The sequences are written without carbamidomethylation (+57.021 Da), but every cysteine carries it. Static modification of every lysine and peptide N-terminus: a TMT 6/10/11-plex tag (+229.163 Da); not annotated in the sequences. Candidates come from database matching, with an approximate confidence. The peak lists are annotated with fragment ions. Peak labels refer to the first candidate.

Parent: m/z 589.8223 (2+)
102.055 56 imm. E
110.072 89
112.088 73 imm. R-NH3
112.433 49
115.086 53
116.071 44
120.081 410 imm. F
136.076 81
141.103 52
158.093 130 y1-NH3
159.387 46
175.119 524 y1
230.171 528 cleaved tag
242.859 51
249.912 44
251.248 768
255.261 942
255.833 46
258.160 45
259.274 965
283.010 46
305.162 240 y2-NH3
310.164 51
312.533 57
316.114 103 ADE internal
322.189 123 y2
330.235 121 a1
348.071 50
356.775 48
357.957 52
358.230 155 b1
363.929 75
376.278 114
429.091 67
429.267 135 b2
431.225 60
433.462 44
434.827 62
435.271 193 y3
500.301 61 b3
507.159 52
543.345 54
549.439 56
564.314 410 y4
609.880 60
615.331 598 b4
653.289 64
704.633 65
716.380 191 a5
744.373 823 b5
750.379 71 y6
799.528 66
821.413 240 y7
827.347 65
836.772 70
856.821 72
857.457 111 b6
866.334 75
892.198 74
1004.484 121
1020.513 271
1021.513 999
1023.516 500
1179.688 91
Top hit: QAADEIFR (0.99)
Modifications: only the fixed ones
Formula: C49[13C]4H84N13[15N]O16
Theoretical neutral mass: 1177.6294 Da
Precursor error: +0.5 ppm
Intensity explained: 44%
Bonds covered: 7 of 7
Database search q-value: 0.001
Measured neutral mass: 1177.630 Da

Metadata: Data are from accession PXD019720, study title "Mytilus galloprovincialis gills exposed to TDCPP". The sample originates from Mytilus galloprovincialis. Conditions of this sample: run type: fraction series; material: gills; mixed conditions: control, solvent control (acetone) and TDCPP 10 µg/L at 7 and 28 days; extract: high pH reversed-phase peptide fraction; fraction: fraction 2. Digestion protease: trypsin. Acquisition was done on LTQ Orbitrap Elite.